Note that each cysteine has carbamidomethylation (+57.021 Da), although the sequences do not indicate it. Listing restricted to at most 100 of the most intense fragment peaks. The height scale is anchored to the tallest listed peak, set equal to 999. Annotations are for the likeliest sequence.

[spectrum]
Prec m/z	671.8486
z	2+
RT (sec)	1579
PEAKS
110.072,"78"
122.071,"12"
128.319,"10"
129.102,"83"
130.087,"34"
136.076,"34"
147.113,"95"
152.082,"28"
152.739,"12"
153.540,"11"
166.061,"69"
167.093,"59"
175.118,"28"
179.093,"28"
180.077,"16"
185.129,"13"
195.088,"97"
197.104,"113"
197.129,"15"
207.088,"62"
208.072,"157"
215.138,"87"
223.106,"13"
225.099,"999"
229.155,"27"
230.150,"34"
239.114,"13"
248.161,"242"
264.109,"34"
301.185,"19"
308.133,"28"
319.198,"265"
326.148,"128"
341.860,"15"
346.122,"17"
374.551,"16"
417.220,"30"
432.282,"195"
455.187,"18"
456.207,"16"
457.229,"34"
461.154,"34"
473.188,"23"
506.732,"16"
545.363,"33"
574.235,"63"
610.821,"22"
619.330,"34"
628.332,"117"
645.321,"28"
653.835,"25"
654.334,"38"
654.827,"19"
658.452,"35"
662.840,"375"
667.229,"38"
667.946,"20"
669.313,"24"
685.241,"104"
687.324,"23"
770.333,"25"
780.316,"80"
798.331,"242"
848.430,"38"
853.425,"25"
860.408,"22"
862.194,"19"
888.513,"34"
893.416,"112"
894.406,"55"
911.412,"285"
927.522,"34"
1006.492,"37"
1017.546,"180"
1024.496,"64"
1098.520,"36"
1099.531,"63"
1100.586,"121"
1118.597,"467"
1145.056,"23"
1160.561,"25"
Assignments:
y1 147.11
y2 248.16
y3 319.20
y4 432.28
y5 545.36
y6 658.45
y8 888.51
y9 1017.55
y10 1118.60
y11++ 628.33
b2 225.10
b3 326.15
b4 455.19
b6 685.24
b7 798.33
b8 911.41
b8++ 456.21
b9 1024.50
y1-H2O 129.10
y1-NH3 130.09
y2-H2O 230.15
y3-H2O 301.19
y10-H2O 1100.59
y11-H2O++ 619.33
b2-H2O 207.09
b3-H2O 308.13
b6-H2O 667.23
b7-H2O 780.32
b9-H2O 1006.49
a2 197.10
a7 770.33
precursor-H2O++ 662.84
int(IA) 185.13
int(HT) 239.11
int(TED) 346.12
int(DDII) 457.23
int(TEDD) 461.15
int(EDDI) 473.19
immonium H 110.07
Putative peptide: SHTEDDIIIATK
Estimated probability: 99%
Alternative assignments: none
Theoretical neutral mass: 1341.6776 Da
Error: +3.7 ppm
Explained intensity: 76%
Cleavages seen: 10 of 11
From protein: Cholinesterase (BCHE, P06276)
Organism: Homo sapiens
Observed mass: 1341.683 Da
Stretches of unproven order: none

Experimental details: Sample species: Homo sapiens. Digestion was done with trypsin. The fragments were produced by HCD.